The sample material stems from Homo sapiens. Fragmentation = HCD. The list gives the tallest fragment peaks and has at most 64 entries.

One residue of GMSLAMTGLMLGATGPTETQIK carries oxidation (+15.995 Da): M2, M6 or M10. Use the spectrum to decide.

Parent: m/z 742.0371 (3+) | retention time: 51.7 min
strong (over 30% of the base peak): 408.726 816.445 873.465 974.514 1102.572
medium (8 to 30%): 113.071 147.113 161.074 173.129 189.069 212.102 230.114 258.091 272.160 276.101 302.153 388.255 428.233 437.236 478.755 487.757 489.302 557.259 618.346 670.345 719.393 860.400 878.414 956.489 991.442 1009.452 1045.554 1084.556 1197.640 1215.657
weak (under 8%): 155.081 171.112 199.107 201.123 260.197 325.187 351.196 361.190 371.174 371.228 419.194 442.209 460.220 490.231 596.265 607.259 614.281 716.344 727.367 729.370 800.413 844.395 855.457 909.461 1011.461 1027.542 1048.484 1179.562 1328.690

M6 is the modified position, so the peptide reads GMSLAM(+15.99)TGLMLGATGPTETQIK. It is M6, and not M2, that fits b2 at 189.069, b3 at 276.101 and b5 at 460.220. Fits M6, not M10: b6 at 607.259 and b9 at 878.414.

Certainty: firm
Peak annotations: y7 = 816.45; y8 = 873.47; y7++ = 408.73; y9 = 974.51; y11 = 1102.57; y4 = 489.30; y11-H2O = 1084.56; b10 = 1009.45; y6 = 719.39; b3 = 276.10; b9-H2O = 860.40; b9 = 878.41; y5 = 618.35; b3-H2O = 258.09; b10-H2O = 991.44; b2 = 189.07; y10 = 1045.55; y1 = 147.11; int. TQ-H2O = 212.10; y12-H2O = 1197.64; y8++ = 437.24; a2 = 161.07; y9-H2O++ = 478.76; y9++ = 487.76; y12 = 1215.66; y3 = 388.26; int. SL-CO = 173.13; y8-H2O++ = 428.23; int. SLA = 272.16; int. TQ = 230.11; int. PTETQ = 557.26; int. PTETQI = 670.35; int. GLM = 302.15; y6-H2O++ = 351.20; y10-H2O = 1027.54; b4-H2O = 371.17; y8-H2O = 855.46; y13-H2O = 1328.69; b12 = 1179.56; y3-NH3 = 371.23; int. SLAM(+15.99) = 419.19; b6 = 607.26; b5 = 460.22; int. GL = 171.11; y2 = 260.20; int. GP = 155.08; int. SL = 201.12; y18-H2O++ = 909.46; int. PT = 199.11; b5-H2O = 442.21